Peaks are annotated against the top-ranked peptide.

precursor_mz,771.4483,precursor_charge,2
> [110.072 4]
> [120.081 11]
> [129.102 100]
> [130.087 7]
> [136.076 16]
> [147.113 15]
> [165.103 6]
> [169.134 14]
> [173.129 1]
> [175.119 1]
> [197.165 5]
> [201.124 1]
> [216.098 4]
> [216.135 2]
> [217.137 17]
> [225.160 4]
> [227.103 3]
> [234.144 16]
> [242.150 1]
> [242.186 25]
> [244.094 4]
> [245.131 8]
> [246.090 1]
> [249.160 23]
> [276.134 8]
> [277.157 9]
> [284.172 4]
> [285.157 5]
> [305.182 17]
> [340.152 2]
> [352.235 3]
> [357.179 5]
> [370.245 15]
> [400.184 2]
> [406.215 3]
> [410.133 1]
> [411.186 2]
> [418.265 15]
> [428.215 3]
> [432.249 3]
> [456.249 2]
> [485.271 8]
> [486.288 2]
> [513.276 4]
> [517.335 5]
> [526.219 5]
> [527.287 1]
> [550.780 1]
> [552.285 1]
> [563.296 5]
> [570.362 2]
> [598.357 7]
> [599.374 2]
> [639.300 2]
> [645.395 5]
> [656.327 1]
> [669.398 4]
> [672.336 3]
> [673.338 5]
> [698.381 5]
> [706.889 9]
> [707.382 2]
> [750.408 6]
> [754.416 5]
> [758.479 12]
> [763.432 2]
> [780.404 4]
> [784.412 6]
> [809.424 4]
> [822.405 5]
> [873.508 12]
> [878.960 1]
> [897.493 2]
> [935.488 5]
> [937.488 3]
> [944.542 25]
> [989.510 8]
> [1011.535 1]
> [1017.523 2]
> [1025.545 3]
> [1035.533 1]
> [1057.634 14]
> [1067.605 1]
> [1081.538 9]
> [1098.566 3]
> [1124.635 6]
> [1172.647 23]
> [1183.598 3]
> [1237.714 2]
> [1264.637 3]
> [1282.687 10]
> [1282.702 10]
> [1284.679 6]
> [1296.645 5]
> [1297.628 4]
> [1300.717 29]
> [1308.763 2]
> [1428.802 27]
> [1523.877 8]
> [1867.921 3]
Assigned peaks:
y1	147.113
y2	234.144
y3	305.182
y4	418.265
y5	517.335
y6	645.395
y7	758.479
y8	873.508
y9	944.542
y10	1057.634
y11	1172.647
y12	1300.717
y13	1428.802
b2	242.186
b3	370.245
b4	485.271
b5	598.357
b6	669.398
b7	784.412
b8	897.493
b9	1025.545
b9^2	513.276
b10	1124.635
b11	1237.714
b12	1308.763
y1-H2O	129.102
y1-NH3	130.087
y2-H2O	216.135
y12-H2O	1282.702
b2-NH3	225.160
b3-H2O	352.235
a5	570.362
QD-CO internal	216.098
LQ internal	242.150
QD internal	244.094
QDL internal	357.179
QDLA internal	428.215
Rank 1: LKQDLADLQVLASK
Match confidence: high
Share of listed intensity explained: 60%
Protein: Tetratricopeptide repeat protein 38 (NEMVEDRAFT_v1g141816, A7T1J3)
Protein positions: 52-65
Species: Nematostella vectensis
Measured neutral mass: 1540.882 Da
Residues whose order the peaks leave open: none

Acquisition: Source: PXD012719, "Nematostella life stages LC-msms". The sample is from Nematostella vectensis. The enzyme used for digestion was trypsin. The measurements were made on Q Exactive. Where isotope peaks gave a fragment's charge, it was converted to its singly charged m/z.